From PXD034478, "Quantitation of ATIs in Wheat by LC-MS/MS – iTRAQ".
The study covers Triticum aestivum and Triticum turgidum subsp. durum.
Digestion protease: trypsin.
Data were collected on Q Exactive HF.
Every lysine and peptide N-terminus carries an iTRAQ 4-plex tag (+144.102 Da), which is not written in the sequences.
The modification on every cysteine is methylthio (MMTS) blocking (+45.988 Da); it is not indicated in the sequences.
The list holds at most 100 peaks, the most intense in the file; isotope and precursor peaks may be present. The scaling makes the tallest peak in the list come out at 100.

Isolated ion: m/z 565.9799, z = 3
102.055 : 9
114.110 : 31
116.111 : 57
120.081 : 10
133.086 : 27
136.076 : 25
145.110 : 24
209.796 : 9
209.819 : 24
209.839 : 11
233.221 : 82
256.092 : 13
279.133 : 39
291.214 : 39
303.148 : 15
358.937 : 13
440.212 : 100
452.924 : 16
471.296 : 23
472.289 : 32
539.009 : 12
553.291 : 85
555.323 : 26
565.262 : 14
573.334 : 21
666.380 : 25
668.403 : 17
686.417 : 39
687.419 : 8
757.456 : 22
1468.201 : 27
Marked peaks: 291.21 y1 | 440.21 y2 | 553.29 y3 | 666.38 y4 | 472.29 b3 | 573.33 b4 | 686.42 b5 | 757.46 b6 | 555.32 b4-H2O | 668.40 b5-H2O | 145.11 cleaved tag | 114.11 reporter | 116.11 reporter | 687.42 b5 M+1
Proposed peptide: LVDTLAGDTLLCK
Probability correct: 99%
Lower-ranked matches: none close
Modified residues: only the fixed ones
Calculated mass: 1694.9190 Da
Intensity explained: 59%
Bonds covered: 8 of 12
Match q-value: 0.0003
Order not fixed by the main ion series: L1-D3, G7-T9